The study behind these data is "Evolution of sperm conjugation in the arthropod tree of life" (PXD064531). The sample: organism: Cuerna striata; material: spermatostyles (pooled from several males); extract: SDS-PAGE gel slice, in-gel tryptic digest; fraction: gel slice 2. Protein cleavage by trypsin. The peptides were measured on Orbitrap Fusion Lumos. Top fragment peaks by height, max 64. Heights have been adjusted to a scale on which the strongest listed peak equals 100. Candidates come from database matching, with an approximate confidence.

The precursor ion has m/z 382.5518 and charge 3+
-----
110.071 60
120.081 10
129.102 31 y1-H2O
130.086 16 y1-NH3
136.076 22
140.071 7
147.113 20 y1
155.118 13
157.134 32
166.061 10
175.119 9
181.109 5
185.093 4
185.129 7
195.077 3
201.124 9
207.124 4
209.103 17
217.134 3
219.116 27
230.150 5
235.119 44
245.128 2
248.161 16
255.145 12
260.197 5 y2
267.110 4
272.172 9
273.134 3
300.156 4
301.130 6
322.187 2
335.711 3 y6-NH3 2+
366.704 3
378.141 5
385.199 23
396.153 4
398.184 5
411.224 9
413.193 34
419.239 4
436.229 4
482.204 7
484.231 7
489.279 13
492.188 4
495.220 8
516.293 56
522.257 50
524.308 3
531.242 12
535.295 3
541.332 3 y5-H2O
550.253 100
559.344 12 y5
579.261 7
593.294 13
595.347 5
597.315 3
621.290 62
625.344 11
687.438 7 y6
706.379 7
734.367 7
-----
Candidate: ETDLKGELLK (confidence 0.90)
PTMs: none
Matched intensity: 10%
Bond coverage: 4 of 9
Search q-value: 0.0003
Order taken from the database: E1-L4, G6-L8
Likely co-fragmented peptide: HAGFHALYTK, 3+, precursor 382.20. Ions: b2 209.10, y2 248.16, y3 411.22, b4 413.19, y4 524.31, b5 550.25, y5 595.35, b6 621.29